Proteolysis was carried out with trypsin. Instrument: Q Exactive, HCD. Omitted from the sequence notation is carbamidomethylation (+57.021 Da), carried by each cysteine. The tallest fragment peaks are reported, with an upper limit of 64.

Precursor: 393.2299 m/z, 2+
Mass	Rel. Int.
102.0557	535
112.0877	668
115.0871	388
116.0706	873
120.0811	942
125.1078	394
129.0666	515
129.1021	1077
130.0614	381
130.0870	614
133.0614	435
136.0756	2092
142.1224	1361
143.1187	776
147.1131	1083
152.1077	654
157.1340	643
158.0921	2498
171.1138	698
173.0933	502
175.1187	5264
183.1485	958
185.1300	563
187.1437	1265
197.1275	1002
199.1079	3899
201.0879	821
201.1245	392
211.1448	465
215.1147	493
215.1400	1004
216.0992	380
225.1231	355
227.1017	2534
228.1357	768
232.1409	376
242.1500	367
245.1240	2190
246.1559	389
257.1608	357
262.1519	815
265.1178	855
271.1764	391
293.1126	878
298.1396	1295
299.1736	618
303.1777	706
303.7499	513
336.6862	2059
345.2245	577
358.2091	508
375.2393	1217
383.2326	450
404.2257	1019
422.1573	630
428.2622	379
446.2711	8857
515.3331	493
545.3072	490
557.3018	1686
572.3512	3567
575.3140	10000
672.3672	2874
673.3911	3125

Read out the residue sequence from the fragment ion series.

Neutral precursor mass: 784.445 Da, from m/z 393.2299 at charge 2+.

y ions, from the C-terminus, starting at water plus a proton (19.018):
y1 175.1187: +156.1009 = R
y2 262.1519: +87.0332 = S
y3 375.2393: +113.0874 = L/I
y4 446.2711: +71.0318 = A
y5 575.3140: +129.0429 = E
y6 672.3672: +97.0532 = P
Last y -> MH+ (whole peptide): 113.09 = L/I

The match is the peptide LPEALSR. Its calculated mass is 784.444 Da. The mass differences alone cannot distinguish L from I.

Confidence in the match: 99%
What each peak is: 102.0557 -> Imm-E, 112.0877 -> Imm-R-17, 157.1340 -> internal AL-28, 158.0921 -> y(1)-17, 173.0933 -> internal EA-28, 175.1187 -> y(1), 183.1485 -> a(2), 185.1300 -> internal AL, 199.1079 -> internal PE-28, 201.0879 -> internal EA, 201.1245 -> internal LS, 211.1448 -> b(2), 227.1017 -> internal PE, 245.1240 -> y(2)-17, 262.1519 -> y(2), 298.1396 -> internal PEA, 336.6862 -> y(6)^2+, 358.2091 -> y(3)-17, 375.2393 -> y(3), 428.2622 -> y(4)-18, 446.2711 -> y(4), 557.3018 -> y(5)-18, 575.3140 -> y(5), 672.3672 -> y(6)